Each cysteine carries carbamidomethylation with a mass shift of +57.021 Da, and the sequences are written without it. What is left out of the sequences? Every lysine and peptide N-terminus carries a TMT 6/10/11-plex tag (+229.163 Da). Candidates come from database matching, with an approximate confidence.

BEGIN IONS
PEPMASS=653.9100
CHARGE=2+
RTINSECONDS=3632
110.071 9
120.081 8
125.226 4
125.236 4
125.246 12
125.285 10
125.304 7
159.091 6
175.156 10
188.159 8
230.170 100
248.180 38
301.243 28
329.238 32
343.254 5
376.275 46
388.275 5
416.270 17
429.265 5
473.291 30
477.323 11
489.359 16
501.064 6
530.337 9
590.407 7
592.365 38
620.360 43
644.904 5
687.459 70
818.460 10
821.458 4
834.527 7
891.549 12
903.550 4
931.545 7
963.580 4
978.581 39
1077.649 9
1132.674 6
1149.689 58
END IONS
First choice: VSGFPTLK
Reliability: 0.99
PTMs: only the fixed ones; Formula: C56[13C]8H105N11[15N]2O15; Error: -0.6 ppm; Matched intensity: 70%; Backbone bonds with an ion: 7 of 7; From protein: Protein disulfide-isomerase (A0A8C4ZMX3); Taxon: Gadus morhua; Neutral mass: 1305.805 Da; Residues whose order the peaks leave open: none
Matched peaks: y1 376.28, y2 489.36, y3 590.41, y4 687.46, y5 834.53, y6 891.55, y7 978.58, b1 329.24, b2 416.27, b3 473.29, b4 620.36, b6 818.46, b7 931.55, a1 301.24, a2 388.28, a4 592.37, a7 903.55, precursor-H2O++ 644.90, imm F 120.08, tag ion 230.17

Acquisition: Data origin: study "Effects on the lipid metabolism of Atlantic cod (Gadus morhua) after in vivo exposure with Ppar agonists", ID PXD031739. Species of origin: Gadus morhua. Conditions of this sample: material: liver. Proteins were subjected to digestion with trypsin. Precursors were fragmented using HCD; instrument: Q Exactive.